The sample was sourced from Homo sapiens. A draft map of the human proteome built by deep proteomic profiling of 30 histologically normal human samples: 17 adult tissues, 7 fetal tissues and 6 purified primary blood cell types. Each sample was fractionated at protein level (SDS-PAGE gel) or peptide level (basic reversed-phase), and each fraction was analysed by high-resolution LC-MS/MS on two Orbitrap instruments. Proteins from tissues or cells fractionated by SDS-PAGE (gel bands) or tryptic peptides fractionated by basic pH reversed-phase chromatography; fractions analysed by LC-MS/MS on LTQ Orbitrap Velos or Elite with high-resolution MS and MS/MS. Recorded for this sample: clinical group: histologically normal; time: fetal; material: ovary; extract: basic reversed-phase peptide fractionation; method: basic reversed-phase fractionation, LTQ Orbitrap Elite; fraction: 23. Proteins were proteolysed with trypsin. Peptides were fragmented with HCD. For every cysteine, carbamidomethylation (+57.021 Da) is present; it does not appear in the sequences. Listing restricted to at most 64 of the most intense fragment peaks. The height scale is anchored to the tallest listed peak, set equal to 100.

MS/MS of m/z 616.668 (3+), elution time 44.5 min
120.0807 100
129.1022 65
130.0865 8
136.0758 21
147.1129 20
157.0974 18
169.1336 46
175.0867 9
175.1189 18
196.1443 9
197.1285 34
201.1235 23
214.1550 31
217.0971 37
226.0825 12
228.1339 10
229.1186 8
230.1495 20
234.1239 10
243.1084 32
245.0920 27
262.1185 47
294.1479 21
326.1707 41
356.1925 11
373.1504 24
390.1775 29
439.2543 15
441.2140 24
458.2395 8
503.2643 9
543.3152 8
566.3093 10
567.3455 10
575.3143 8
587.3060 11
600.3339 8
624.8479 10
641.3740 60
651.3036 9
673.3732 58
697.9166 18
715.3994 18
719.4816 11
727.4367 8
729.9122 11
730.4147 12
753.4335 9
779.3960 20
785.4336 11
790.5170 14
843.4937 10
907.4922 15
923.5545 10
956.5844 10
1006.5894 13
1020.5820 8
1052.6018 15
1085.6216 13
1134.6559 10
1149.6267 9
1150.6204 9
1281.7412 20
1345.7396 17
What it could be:
- FNQLPVELKKEVEM(+15.99)K - 99%
Molecular formula: C83H138N20O25S
Share of listed intensity explained: 65%
Cleavages seen: 11 of 14
Protein's organism: Homo sapiens
Measured neutral mass: 1846.982 Da
Order taken from the database: F1-N2, E11-E13
Labelled peaks: 120.0807 -> F immonium; 129.1022 -> y1-H2O; 130.0865 -> y1-NH3; 147.1129 -> y1; 230.1495 -> y2-CH4SO; 234.1239 -> a2; 245.0920 -> b2-NH3; 262.1185 -> b2; 294.1479 -> y2; 326.1707 -> int(PVE); 356.1925 -> int(NQL); 373.1504 -> b3-NH3; 390.1775 -> b3; 439.2543 -> int(LPVE); 503.2643 -> b4; 543.3152 -> y9-CH4SO++; 566.3093 -> y9-H2O++; 575.3143 -> y9++; 587.3060 -> y5-CH4SO; 624.8479 -> y10++; 641.3740 -> y11-CH4SO++; 651.3036 -> y5; 673.3732 -> y11++; 697.9166 -> y12-CH4SO++; 715.3994 -> y6-CH4SO; 729.9122 -> y12++; 730.4147 -> y12++ iso1; 779.3960 -> y6; 785.4336 -> y13-NH3++; 843.4937 -> y7-CH4SO; 907.4922 -> y7; 956.5844 -> y8-CH4SO; 1020.5820 -> y8; 1085.6216 -> y9-CH4SO; 1149.6267 -> y9; 1150.6204 -> y9 iso1; 1281.7412 -> y11-CH4SO; 1345.7396 -> y11